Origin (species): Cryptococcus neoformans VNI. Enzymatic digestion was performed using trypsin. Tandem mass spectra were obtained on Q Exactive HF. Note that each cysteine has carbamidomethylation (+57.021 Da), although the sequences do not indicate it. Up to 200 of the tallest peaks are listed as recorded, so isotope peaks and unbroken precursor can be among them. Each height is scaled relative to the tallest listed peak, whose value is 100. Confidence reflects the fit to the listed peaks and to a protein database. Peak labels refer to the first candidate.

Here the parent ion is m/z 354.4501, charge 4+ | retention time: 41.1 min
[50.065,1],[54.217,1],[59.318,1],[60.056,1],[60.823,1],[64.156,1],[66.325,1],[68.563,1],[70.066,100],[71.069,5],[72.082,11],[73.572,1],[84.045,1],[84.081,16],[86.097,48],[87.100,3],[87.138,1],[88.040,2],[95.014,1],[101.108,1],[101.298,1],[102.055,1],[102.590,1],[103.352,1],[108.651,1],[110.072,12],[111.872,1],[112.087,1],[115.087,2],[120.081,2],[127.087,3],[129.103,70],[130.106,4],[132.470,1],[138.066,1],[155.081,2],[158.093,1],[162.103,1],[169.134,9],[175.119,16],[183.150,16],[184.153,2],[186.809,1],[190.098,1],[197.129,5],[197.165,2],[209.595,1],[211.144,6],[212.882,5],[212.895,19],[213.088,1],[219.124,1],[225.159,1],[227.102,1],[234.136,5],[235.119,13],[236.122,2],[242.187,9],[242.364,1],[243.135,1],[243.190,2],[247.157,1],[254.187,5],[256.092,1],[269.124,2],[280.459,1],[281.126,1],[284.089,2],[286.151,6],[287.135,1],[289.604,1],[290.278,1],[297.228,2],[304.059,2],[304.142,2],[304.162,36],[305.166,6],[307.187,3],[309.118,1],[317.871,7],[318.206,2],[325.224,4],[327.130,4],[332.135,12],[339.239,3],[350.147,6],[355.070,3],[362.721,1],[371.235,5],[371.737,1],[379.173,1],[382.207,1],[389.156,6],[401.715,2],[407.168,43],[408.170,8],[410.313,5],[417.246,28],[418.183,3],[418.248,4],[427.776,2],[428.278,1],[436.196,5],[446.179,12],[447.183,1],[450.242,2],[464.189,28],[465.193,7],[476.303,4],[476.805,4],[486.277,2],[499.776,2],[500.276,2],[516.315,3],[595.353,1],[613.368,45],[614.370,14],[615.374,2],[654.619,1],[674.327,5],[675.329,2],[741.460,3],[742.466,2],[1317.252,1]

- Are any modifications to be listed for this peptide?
  The answer is no.

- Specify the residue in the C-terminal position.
  Arginine, written R.

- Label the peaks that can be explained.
  175.119 = y1 | 304.162 = y2 | 417.246 = y3 | 516.315 = y4 | 613.368 = y5 | 307.187 = y5^2 | 741.460 = y6 | 371.235 = y6^2 | 427.776 = y7^2 | 476.303 = y8^2 | 317.871 = y8^3 | 235.119 = b2 | 350.147 = b3 | 407.168 = b4 | 464.189 = b5 | 281.126 = b6^2 | 674.327 = b7 | 401.715 = b8^2 | 450.242 = b9^2 | 499.776 = b10^2 | 158.093 = y1-17 | 286.151 = y2-18 | 287.135 = y2-17 | 595.353 = y5-18 | 362.721 = y6-17^2 | 332.135 = b3-18 | 389.156 = b4-18 | 446.179 = b5-18 | 379.173 = a4 | 436.196 = a5 | 127.087 = int GP-28 | 155.081 = int GP | 169.134 = int PV-28 | 183.150 = int PL-28 | 197.129 = int PV | 211.144 = int PL | 213.088 = int PD | 242.187 = int LK | 243.135 = int LE | 325.224 = int KPV | 327.130 = int PDGG | 339.239 = int PLK | 70.066 = imm P | 72.082 = imm V | 84.045 = imm E-18 | 84.081 = imm K-17 | 86.097 = imm L/I | 88.040 = imm D | 101.108 = imm K | 102.055 = imm E | 110.072 = imm H | 112.087 = imm R-17 | 71.069 = imm P 13C | 87.100 = imm L/I 13C | 184.153 = int PL-28 13C | 236.122 = b2 13C | 243.190 = int LK 13C | 305.166 = y2 13C | 318.206 = y8^3 13C | 371.737 = y6^2 13C | 408.170 = b4 13C | 418.248 = y3 13C | 428.278 = y7^2 13C | 447.183 = b5-18 13C | 465.193 = b5 13C | 476.805 = y8^2 13C | 500.276 = b10^2 13C | 614.370 = y5 13C | 615.374 = y5 13C2 | 675.329 = b7 13C | 742.466 = y6 13C

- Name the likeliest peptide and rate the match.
  HPDGGPLKPVLER, probability 99%

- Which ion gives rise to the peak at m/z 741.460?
  The signal at m/z 741.460 is annotated y6: the last 6 residues (KPVLER), charge 1+.

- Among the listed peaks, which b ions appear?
  b2, b3, b4, b5, b6, b7, b8, b9 and b10.

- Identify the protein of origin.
  Aldose reductase (CNAG_02722, J9VHS0), residues 204 to 216.

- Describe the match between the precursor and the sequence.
  That is an error of -1.1 ppm, since the calculated m/z is 354.4505.